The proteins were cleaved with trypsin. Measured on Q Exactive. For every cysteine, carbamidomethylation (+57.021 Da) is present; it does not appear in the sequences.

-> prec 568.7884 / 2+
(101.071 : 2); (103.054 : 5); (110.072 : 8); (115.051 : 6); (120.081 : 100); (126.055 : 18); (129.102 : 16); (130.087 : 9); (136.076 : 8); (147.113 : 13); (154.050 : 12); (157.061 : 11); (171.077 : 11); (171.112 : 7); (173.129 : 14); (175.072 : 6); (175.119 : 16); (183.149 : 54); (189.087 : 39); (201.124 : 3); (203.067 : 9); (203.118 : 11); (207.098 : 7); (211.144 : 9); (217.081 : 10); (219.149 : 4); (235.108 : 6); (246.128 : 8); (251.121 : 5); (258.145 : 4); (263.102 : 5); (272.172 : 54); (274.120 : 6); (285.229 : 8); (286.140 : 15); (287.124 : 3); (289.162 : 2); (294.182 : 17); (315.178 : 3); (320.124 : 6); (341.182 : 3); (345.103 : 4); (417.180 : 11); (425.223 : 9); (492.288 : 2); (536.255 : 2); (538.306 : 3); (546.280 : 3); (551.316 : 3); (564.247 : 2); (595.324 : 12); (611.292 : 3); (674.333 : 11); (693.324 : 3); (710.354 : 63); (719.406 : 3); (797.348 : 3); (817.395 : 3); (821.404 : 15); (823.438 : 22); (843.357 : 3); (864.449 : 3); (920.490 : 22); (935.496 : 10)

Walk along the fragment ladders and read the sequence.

The uncharged mass of the precursor at m/z 568.7884 (2+) is 1135.562 Da.

Reading from the C-terminal end, the y series starts at water plus a proton (19.018):
y1 147.113: +128.095 = K
y2 294.182: +147.069 = F
y3 425.223: +131.041 = M
y4 538.306: +113.083 = L/I
y5 595.324: +57.018 = G
y6 710.354: +115.030 = D
y7 823.438: +113.084 = L/I
y8 920.490: +97.052 = P
Intact peptide (MH+) less the final y ion: 216.08 = possibly D + T, or E + S

Result: {216.08}PLDGLMFK, incomplete where a mass is shown. I and L are not distinguished.

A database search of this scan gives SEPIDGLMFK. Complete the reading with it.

Gap 216.08 -> SE (216.075)
The whole peptide comes to 1135.558 Da, against 1135.562 measured.

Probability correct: 0.99
Peak identities:
m/z 120.081: imm F
m/z 129.102: y1-H2O
m/z 130.087: y1-NH3
m/z 147.113: y1
m/z 171.112: internal GL
m/z 183.149: internal PI-CO
m/z 189.087: a2
m/z 211.144: internal PI
m/z 217.081: b2
m/z 286.140: a3
m/z 294.182: y2
m/z 417.180: internal DGLM
m/z 425.223: y3
m/z 538.306: y4
m/z 595.324: y5
m/z 693.324: y6-NH3
m/z 710.354: y6
m/z 823.438: y7
m/z 920.490: y8